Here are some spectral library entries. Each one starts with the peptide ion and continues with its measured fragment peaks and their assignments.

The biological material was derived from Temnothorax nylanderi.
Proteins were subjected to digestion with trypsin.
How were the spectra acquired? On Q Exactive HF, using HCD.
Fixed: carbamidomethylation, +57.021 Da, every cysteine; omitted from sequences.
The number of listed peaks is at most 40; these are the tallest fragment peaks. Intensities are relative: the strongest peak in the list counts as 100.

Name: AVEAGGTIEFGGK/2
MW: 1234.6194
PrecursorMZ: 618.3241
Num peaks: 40
129.102 12 y1-H2O
136.076 13
143.118 100 a2
147.113 9 y1
160.043 19
171.113 48 b2
173.093 9
175.086 14
175.120 9
178.053 57
183.077 7
185.093 12
187.108 61 y2-NH3
201.124 12 internal VE-CO
210.025 25
213.087 9
226.119 10
228.275 18
229.119 10 internal VE
243.151 7
261.156 17 y3
271.163 7
288.170 33
299.158 12
300.156 14 b3
302.134 26
316.166 18
317.169 27 y6-NH3++
408.225 22 y4
413.183 25
414.185 52
432.196 21
537.267 24 y5
600.285 7
650.351 9 y6
808.421 11 y8
865.443 26 y9
913.514 39
936.478 19 y10
1065.521 15 y11
Posterior probability: 0.90

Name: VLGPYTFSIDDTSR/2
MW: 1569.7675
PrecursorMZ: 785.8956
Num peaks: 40
155.082 33 internal GP
160.043 13
167.093 17
175.120 10 y1
178.053 69
185.165 52 a2
187.145 10
199.180 25
204.135 12
210.026 33
213.160 22 b2
215.139 8
228.257 22
233.129 33 internal PY-CO
261.125 20 internal PY
290.150 9
317.219 9
318.146 17 internal GPY
344.160 11 internal PYT-H2O
362.170 9 internal PYT
363.200 20 y3
401.183 12
478.227 23 y4
522.305 12
593.255 20 y5
642.296 8 y11-H2O++
642.807 9
670.813 11 y12-H2O++
706.328 23
793.371 69 y7
913.505 11
940.439 100 y8
977.487 18
994.510 12
1034.520 10
1041.487 99 y9
1051.534 10
1204.554 31 y10
1301.602 14 y11
1358.615 54 y12
Posterior probability: 0.99